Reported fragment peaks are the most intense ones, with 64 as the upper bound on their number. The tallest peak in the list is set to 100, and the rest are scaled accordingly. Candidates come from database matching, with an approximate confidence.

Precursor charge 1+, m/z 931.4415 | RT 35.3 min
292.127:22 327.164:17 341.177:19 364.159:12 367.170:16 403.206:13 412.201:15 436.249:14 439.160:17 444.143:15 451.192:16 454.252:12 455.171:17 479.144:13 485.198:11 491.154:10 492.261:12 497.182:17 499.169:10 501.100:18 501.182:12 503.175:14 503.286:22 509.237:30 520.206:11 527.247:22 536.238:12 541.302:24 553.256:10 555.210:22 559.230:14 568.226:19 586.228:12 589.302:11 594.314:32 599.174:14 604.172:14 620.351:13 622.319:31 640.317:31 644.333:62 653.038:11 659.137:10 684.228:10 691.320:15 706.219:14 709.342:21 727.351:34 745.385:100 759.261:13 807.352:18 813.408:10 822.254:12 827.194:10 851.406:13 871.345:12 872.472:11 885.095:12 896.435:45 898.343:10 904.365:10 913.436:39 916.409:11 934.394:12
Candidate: GEPVGSISW - 0.99
Molecular formula: C42H62N10O14 | Theoretical neutral mass: 930.4447 Da | Mass error: -11.2 ppm | Matched intensity: 33% | Cleavages seen: 5 of 8 | Measured neutral mass: 930.434 Da
Peak assignments: 292.13 -> y2; 341.18 -> internal PVGS; 492.26 -> y4; 509.24 -> b6-H2O; 527.25 -> b6; 541.30 -> internal PVGSIS; 622.32 -> b7-H2O; 640.32 -> b7; 709.34 -> b8-H2O; 727.35 -> b8; 745.39 -> y7; 913.44 -> precursor-H2O

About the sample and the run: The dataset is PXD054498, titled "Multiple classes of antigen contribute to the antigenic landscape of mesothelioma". In terms of species, the sample is from Homo sapiens. Conditions of this sample: material: pleural effusion cells; clinical group: epithelioid malignant pleural mesothelioma; extract: HLA class I peptides (W6/32 immunoprecipitation). No protease digestion was performed before the peptides were measured. Instrument | Bruker Daltonics timsTOF series.